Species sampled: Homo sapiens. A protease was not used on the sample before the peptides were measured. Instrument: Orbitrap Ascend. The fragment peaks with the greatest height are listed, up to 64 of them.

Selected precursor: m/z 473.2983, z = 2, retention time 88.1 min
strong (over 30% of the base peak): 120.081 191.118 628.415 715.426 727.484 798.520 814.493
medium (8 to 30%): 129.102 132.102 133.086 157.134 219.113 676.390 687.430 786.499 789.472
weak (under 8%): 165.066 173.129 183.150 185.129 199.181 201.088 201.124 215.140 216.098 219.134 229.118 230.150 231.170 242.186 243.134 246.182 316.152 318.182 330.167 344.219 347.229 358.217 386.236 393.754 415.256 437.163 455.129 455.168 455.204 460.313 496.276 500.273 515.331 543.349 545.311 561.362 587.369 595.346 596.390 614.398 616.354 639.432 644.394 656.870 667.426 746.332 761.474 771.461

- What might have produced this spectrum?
  FAVLRGAVL (prob. 0.99)

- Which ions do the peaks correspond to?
  imm(F) (120.08) | y1 (132.10) | a2 (191.12) | b2 (219.11) | y2 (231.17) | b3 (318.18) | b7++ (358.22) | y5 (515.33) | b5 (587.37) | y6 (628.42) | b6 (644.39) | a7 (687.43) | b7 (715.43) | y7 (727.48) | a8 (786.50) | y8 (798.52) | b8 (814.49)